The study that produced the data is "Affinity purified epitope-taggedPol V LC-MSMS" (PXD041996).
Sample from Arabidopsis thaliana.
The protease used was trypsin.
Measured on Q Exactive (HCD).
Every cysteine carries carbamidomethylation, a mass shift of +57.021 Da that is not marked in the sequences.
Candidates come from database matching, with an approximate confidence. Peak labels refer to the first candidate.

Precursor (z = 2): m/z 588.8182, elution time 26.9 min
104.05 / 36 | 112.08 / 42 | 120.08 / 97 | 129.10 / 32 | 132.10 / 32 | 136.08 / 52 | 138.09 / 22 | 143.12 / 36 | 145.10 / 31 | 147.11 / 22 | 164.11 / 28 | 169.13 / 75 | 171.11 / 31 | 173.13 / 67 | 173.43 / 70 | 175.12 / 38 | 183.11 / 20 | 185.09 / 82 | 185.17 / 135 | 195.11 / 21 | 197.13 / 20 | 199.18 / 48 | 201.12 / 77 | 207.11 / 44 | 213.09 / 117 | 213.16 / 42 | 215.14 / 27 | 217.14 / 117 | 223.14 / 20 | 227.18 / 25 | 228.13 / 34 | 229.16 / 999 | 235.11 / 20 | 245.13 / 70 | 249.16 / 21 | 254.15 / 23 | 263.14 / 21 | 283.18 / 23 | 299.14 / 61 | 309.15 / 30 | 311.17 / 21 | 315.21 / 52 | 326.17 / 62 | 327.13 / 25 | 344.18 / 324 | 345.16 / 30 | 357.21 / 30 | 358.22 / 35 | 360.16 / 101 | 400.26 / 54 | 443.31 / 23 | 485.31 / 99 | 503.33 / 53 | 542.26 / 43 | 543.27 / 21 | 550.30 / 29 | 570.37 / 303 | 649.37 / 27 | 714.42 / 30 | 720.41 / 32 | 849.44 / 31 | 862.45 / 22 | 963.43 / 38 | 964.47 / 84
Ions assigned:
175.12,y1
550.30,y4
649.37,y5
720.41,y6
849.44,y7
964.47,y8
213.16,b2
185.17,a2
120.08,imm F
Candidate peptides:
- VLDEAVEFVR, 0.90
Calculated monoisotopic mass: 1175.6186 Da | Backbone bonds with an ion: 6 of 9 | Protein match: Sm-like protein LSM7 (LSM7, Q9SI54) | Position in protein: 43-52 | Species: Arabidopsis thaliana | Order not fixed by the main ion series: V1-L2, E7-V9